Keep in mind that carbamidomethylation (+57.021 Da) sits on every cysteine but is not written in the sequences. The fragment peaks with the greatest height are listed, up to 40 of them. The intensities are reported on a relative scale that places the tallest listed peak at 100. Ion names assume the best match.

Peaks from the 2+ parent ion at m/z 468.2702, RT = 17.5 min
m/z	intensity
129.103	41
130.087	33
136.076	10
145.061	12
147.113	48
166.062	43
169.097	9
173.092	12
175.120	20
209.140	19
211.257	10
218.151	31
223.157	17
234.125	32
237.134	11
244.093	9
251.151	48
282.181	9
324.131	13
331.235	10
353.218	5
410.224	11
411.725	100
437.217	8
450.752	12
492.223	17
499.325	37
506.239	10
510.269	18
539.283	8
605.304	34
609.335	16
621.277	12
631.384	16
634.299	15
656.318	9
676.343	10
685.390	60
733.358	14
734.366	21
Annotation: [(147.113, "y1"), (218.151, "y2"), (331.235, "y3"), (499.325, "y5"), (685.390, "y7"), (411.725, "y8 2+"), (251.151, "b2"), (437.217, "b4"), (605.304, "b6"), (129.103, "y1-H2O"), (130.087, "y1-NH3"), (223.157, "a2"), (169.097, "internal PA"), (282.181, "internal PAL"), (324.131, "internal HGE"), (353.218, "internal PALA")]
Proposed sequence: IHGEPALAK - 0.99
Elemental formula: C42H70N12O12 | Calculated monoisotopic mass: 934.5236 Da | Precursor error: +2.4 ppm | Explained intensity: 58% | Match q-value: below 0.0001 | Organism: Brucella abortus | Stretches of unproven order: G3-E4, P5-A6

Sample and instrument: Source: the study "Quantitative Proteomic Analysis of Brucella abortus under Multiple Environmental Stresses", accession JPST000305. The sample analysed here came from Brucella abortus. Sample details: strain: 104-M; material: cells. The proteins had been digested by trypsin. Acquisition instrument: Q Exactive.